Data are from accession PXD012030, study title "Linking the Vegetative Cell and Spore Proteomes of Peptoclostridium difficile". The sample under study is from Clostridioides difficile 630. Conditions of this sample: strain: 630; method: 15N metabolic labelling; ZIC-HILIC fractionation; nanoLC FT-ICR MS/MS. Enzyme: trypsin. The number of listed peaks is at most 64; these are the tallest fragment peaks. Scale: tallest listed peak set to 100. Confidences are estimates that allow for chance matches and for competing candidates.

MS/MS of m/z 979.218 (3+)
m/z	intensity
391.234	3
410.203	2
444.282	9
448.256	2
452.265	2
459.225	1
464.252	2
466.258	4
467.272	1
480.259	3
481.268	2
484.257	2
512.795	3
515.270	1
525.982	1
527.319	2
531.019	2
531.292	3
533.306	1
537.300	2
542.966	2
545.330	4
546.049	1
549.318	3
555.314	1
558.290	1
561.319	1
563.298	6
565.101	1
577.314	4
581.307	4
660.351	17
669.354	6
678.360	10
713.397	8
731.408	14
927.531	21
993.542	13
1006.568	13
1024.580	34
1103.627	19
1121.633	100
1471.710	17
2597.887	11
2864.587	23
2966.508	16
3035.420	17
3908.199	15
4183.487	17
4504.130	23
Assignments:
y(4): 444.282
y(5): 545.330
y(6): 731.408
y(8): 927.531
y(9): 1024.580
y(9)^2: 512.795
y(10): 1121.633
y(10)^2: 561.319
y(5)-18: 527.319
y(6)-18: 713.397
y(9)-18: 1006.568
y(10)-18: 1103.627
b(7)-18: 669.354
internal-PPPV: 391.234
internal-PPVW: 480.259
internal-PVWT: 484.257
internal-PPPVW: 577.314
internal-PPVWT: 581.307
internal-PPPVWT: 678.360
Suggested sequence: SLTTVQGLQSEIFVPITPPPVWTPVTK
Probability correct: 60%
Precursor neutral mass: 2934.632 Da